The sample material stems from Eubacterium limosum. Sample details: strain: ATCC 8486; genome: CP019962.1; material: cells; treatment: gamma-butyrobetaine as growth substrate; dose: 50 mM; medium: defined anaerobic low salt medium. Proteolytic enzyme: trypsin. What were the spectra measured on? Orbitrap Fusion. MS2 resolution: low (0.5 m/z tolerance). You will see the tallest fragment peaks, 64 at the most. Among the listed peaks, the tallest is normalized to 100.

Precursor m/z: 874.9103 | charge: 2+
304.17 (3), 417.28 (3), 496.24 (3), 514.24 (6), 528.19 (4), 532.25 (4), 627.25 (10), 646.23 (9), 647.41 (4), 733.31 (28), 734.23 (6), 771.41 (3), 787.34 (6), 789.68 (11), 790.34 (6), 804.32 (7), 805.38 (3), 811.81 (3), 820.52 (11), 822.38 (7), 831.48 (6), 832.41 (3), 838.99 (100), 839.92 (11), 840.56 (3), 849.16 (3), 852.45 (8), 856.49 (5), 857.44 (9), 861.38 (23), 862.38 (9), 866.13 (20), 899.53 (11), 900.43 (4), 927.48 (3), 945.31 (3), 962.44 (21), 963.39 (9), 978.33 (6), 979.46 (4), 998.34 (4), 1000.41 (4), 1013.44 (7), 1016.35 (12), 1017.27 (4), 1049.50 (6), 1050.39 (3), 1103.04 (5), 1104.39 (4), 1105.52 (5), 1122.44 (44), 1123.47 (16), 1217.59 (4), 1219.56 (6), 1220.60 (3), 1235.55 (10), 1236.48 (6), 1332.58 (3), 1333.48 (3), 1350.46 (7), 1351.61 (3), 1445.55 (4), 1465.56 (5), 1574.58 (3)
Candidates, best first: {"VALDDIC[Carbamidomethyl]TGASNDIER": 0.99}
Monoisotopic mass: 1747.8047 Da; Mass error: +0.8 ppm; Cleavages seen: 14 of 15; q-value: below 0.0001; Species: Eubacterium limosum; Residues whose order the peaks leave open: V1-A2
Peak annotations: 304.17 (y2), 417.28 (y3), 496.24 (b5-H2O), 532.25 (y4), 627.25 (b6), 646.23 (y5), 647.41 (y5 13C), 733.31 (y6), 734.23 (y6 13C), 789.68 (y14^2), 804.32 (y7), 805.38 (y7 13C), 861.38 (y8), 862.38 (y8 13C), 866.13 (precursor-H2O^2), 927.48 (b9-H2O), 962.44 (y9), 963.39 (y9 13C), 998.34 (b10-H2O), 1016.35 (b10), 1017.27 (b10 13C), 1104.39 (y10-H2O), 1122.44 (y10), 1123.47 (y10 13C), 1235.55 (y11), 1236.48 (y11 13C), 1350.46 (y12), 1351.61 (y12 13C), 1445.55 (b14), 1465.56 (y13), 1574.58 (b15)